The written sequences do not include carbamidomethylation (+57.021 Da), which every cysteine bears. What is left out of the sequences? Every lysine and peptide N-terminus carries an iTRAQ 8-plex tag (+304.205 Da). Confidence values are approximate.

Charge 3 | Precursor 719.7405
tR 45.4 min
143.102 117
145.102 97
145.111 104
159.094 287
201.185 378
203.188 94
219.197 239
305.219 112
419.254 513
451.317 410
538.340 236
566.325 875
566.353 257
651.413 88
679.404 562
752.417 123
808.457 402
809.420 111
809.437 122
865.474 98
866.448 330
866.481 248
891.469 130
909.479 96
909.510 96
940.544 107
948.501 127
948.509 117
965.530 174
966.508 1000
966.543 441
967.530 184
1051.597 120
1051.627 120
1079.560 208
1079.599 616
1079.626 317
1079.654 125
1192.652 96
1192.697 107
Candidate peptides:
1. NFLETGLIVGGWDK, 0.99
Molecular formula: C86[13C]14H157N23[15N]2O27 | Monoisotopic mass: 2156.2091 Da | Precursor error: -4.4 ppm
Assigned peaks:
143.102 117 = ?
145.102 97 = ?
145.111 104 = ?
159.094 287 = imm. W
201.185 378 = ?
203.188 94 = ?
219.197 239 = ?
305.219 112 = ?
419.254 513 = b1
451.317 410 = y1
538.340 236 = a2
566.325 875 = b2
566.353 257 = y2
651.413 88 = a3
679.404 562 = b3
752.417 123 = y3
808.457 402 = b4
809.420 111 = ?
809.437 122 = y4
865.474 98 = ?
866.448 330 = ?
866.481 248 = y5
891.469 130 = ?
909.479 96 = ?
909.510 96 = b5
940.544 107 = ?
948.501 127 = ?
948.509 117 = b6-H2O
965.530 174 = y6
966.508 1000 = b6
966.543 441 = ?
967.530 184 = ?
1051.597 120 = ?
1051.627 120 = ?
1079.560 208 = ?
1079.599 616 = b7
1079.626 317 = ?
1079.654 125 = ?
1192.652 96 = ?
1192.697 107 = b8

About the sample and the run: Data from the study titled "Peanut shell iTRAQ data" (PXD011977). The sample material stems from Arachis hypogaea. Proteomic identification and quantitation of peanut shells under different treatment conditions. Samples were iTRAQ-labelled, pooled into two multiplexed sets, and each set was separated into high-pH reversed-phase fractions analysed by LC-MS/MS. Recorded for this sample: run type: fraction series; material: shell; extract: high-pH reversed-phase peptide fraction; itraq channels: mixed treatment conditions. Digest: trypsin. Data acquired on TripleTOF 5600.